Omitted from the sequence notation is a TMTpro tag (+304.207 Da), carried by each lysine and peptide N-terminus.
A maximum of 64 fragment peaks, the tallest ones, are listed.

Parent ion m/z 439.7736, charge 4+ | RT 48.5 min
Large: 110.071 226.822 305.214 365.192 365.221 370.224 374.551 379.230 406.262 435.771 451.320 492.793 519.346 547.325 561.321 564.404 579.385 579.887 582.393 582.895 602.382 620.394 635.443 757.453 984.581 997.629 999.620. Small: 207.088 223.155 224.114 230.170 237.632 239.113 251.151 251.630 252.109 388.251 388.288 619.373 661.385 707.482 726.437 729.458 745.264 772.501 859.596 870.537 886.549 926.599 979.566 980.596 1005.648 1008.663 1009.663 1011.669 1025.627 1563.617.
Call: TLTHINHALK [0.99]
Molecular formula: C67[13C]14H136N18[15N]4O20
Calculated mass: 1755.0652 Da
Error: +0.0 ppm
Explained intensity: 71%
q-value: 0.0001
Protein: DNA polymerase III subunit alpha (dnaE, Q6MLD4)
Residues: 574-583
Taxon: Bdellovibrio bacteriovorus
Peak annotations:
mz,ion
451.320,y(1)
564.404,y(2)
635.443,y(3)
772.501,y(4)
886.549,y(5)
999.620,y(6)
619.373,y(8)^2
406.262,b(1)
519.346,b(2)
620.394,b(3)
757.453,b(4)
379.230,b(4)^2
870.537,b(5)
435.771,b(5)^2
984.581,b(6)
492.793,b(6)^2
561.321,b(7)^2
374.551,b(7)^3
602.382,b(3)-18
370.224,b(4)-18^2
729.458,a(4)
223.155,int(HI-28)
224.114,int(NH-28)
239.113,int(TH)
251.151,int(HI)
252.109,int(NH)
365.192,int(HIN)
110.071,imm. H
305.214,whole tag

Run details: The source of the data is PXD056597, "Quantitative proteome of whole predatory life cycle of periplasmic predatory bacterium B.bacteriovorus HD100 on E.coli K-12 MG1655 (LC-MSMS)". Organism(s): Bdellovibrio bacteriovorus HD100. Experimental condition: strain: HD100 and K-12 MG1655; material: cell pellet; genotype: wild type; medium: Ca/HEPES buffer. Cleaved with trypsin. Acquisition was done on Orbitrap Fusion Lumos.